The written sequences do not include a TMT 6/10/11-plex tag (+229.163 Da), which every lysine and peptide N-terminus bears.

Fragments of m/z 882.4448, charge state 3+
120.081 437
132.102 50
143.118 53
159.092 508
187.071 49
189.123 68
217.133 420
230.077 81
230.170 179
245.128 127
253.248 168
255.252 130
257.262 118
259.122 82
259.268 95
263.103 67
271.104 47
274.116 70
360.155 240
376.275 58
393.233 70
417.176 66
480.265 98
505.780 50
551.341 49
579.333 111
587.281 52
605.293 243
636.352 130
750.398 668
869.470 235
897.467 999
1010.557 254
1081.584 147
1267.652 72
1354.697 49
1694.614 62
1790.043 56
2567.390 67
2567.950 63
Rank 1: YSVGNFLAGESWISGSGVPFDGGL
Confidence: 99%
Alternative assignments: none close
Mods: only the fixed ones
Elemental formula: C119[13C]4H178N27[15N]O37
Calculated mass: 2644.3012 Da
Error: +4.3 ppm
Explained intensity: 83%
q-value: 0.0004
Source protein: Pectinesterase (KIW84_070327, A0A9D4VFG1)
Residues: 503-526
Precursor neutral mass: 2644.313 Da
Order taken from the database: G9-E10, S11-V18, P19-G22
Peak annotations:
120.081 437 imm(F)
132.102 50 y1
143.118 53 ?
159.092 508 imm(W)
187.071 49 internal GE
189.123 68 y2
217.133 420 internal PF-CO
230.077 81 internal DGG
230.170 179 whole tag
245.128 127 internal PF
253.248 168 ?
255.252 130 ?
257.262 118 ?
259.122 82 ?
259.268 95 ?
263.103 67 internal FD
271.104 47 ?
274.116 70 internal SW
360.155 240 internal PFD
376.275 58 ?
393.233 70 b1
417.176 66 internal PFDG
480.265 98 b2
505.780 50 ?
551.341 49 a3
579.333 111 b3
587.281 52 y6-H2O
605.293 243 y6
636.352 130 b4
750.398 668 b5
869.470 235 a6
897.467 999 b6
1010.557 254 b7
1081.584 147 b8
1267.652 72 b10
1354.697 49 ?
1694.614 62 ?
1790.043 56 ?
2567.390 67 ?
2567.950 63 ?

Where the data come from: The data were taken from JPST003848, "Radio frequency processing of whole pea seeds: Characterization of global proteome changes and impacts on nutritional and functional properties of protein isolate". Organism(s): Lathyrus oleraceus subsp. oleraceus. Experimental condition: material: seed protein isolate. Enzyme: trypsin. The mass spectrometer used for acquisition was Q Exactive.